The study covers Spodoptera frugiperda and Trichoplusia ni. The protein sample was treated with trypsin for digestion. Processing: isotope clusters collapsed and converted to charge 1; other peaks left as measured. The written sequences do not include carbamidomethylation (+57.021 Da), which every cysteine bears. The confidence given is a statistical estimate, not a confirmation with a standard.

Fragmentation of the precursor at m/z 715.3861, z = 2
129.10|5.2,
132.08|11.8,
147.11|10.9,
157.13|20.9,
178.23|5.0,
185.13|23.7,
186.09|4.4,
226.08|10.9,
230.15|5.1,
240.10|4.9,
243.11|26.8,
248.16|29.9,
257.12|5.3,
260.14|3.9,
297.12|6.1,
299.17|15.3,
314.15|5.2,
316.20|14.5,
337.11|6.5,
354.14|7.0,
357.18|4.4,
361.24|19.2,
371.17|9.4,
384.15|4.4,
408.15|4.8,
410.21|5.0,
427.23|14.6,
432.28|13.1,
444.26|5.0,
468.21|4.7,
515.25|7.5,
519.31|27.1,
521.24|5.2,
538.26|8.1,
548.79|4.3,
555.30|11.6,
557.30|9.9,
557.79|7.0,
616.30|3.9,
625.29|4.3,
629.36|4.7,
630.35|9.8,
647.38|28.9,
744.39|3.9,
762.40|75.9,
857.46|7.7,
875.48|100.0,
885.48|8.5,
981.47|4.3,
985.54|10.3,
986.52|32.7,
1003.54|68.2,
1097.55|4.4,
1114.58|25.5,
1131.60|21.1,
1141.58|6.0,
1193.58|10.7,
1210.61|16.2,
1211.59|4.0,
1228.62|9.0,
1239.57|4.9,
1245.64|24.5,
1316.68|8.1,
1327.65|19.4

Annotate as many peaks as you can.
129.10: y1-H2O
147.11: y1
157.13: a2
185.13: b2
186.09: int AN
230.15: y2-H2O
243.11: int NQ
248.16: y2
257.12: int QQ
299.17: b3
314.15: int ANQ
357.18: int QLD
361.24: y3
371.17: int NQQ
410.21: b4-NH3
427.23: b4
432.28: y4
519.31: y5
538.26: b5-NH3
557.30: y10-H2O²⁺
557.79: y10-NH3²⁺
629.36: y6-H2O
630.35: y6-NH3
647.38: y6
744.39: y7-H2O
762.40: y7
875.48: y8
981.47: b9-NH3
985.54: y9-H2O
986.52: y9-NH3
1003.54: y9
1114.58: y10-NH3
1131.60: y10
1228.62: y11-NH3
1245.64: y11
1316.68: y12

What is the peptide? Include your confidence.
LANQQLDQSALTK
Assignment confidence: firm